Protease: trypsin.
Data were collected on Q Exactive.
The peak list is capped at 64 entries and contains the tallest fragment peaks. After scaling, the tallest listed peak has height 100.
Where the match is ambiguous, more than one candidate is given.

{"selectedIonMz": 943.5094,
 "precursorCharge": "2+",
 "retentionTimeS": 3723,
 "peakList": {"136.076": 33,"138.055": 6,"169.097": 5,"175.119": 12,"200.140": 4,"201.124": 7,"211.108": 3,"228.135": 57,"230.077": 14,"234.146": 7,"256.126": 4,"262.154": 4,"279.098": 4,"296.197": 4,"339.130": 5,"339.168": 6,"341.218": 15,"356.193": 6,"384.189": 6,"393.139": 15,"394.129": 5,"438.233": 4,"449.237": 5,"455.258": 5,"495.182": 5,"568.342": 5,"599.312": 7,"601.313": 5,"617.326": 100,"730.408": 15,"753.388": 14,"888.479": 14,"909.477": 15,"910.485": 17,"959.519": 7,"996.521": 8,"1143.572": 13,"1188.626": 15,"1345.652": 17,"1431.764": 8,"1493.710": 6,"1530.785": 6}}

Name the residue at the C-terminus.
Lysine (K)

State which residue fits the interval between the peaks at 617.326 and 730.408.
The distance between the peaks is 113.082, which fits the residue mass of leucine or isoleucine (L/I), 113.084.

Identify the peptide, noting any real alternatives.
#1 VQLNLMDLASAIPASQSK [0.99]

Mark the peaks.
m/z 234.146: y2
m/z 449.237: y4
m/z 617.326: y6
m/z 730.408: y7
m/z 888.479: y9
m/z 959.519: y10
m/z 1431.764: y14
m/z 228.135: b2
m/z 341.218: b3
m/z 455.258: b4
m/z 568.342: b5
m/z 599.312: y6-H2O
m/z 211.108: b2-NH3
m/z 438.233: b4-NH3
m/z 909.477: b8-H2O
m/z 910.485: b8-NH3
m/z 200.140: a2
m/z 169.097: internal PA
m/z 356.193: internal QLN
m/z 384.189: internal PASQ

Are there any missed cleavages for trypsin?
The peptide contains none.